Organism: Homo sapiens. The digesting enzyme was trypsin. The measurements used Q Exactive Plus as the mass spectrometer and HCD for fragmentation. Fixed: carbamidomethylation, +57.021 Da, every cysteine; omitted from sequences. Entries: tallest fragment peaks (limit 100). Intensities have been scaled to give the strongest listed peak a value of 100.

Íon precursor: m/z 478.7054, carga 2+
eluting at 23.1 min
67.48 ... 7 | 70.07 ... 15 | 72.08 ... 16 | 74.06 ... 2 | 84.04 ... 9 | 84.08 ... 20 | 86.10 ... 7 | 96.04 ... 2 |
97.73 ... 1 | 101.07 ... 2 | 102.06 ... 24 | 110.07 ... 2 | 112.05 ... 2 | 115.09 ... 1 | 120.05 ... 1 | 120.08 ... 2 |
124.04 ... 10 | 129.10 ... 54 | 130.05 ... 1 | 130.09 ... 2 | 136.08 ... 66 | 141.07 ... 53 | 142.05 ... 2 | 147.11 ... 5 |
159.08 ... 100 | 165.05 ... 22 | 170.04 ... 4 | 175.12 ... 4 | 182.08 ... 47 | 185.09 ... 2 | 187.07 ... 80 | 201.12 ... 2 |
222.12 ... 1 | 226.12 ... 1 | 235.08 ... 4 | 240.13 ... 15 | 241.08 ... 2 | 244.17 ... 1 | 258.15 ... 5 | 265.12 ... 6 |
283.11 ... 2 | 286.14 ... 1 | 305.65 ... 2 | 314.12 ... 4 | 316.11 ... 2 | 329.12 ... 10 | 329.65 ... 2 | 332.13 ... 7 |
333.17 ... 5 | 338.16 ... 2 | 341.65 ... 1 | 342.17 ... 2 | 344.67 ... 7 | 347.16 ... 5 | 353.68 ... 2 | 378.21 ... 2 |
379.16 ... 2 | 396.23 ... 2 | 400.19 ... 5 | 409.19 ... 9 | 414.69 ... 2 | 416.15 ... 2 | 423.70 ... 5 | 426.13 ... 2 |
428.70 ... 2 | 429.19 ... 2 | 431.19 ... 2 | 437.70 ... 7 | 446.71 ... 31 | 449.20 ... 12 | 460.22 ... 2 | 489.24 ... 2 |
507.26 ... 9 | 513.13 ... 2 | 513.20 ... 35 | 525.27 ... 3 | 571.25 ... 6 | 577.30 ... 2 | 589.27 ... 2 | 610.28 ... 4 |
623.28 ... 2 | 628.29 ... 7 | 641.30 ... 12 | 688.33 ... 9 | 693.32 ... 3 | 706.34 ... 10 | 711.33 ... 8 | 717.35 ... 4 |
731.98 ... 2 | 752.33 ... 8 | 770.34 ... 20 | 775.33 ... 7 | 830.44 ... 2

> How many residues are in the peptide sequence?
The peptide has 8 residues.

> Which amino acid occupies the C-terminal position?
Tyrosine [Y].

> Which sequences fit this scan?
GEEKPSM[+15.9949]Y
Probability correct: 99%
Other candidates: none found

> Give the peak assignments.
70.07: Imm-P, 84.04: Imm-E-H2O, 84.08: Imm-K-NH3, 102.06: Imm-E, 136.08: Imm-Y, 159.08: a2, 182.08: y1, 185.09: internal PS, 187.07: b2, 235.08: internal SM[+15.9949], 240.13: internal EK-H2O, 258.15: internal EK, 265.12: y2-CH4SO, 305.65: b6-H2O 2+, 314.12: internal PSM[+15.9949]-H2O, 316.11: b3, 329.12: y2, 332.13: internal PSM[+15.9949], 379.16: b7-H2O 2+, 416.15: y3, 446.71: p-CH4SO 2+, 449.20: y4-CH4SO, 513.20: y4, 577.30: y5-CH4SO, 610.28: b6-H2O, 623.28: y5-H2O, 628.29: b6, 641.30: y5, 706.34: y6-CH4SO, 711.33: b7-CH4SO, 752.33: y6-H2O, 770.34: y6, 775.33: b7

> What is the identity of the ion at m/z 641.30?
m/z: 641.30 | Ion: y5 | Description: the last 5 residues (KPSMY), charge 1+

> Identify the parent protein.
Proteasome activator complex subunit 2 (PSME2, Q9UL46), residues 232 to 239.

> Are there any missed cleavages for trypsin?
No.

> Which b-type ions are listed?
b2, b3, b6 and b7.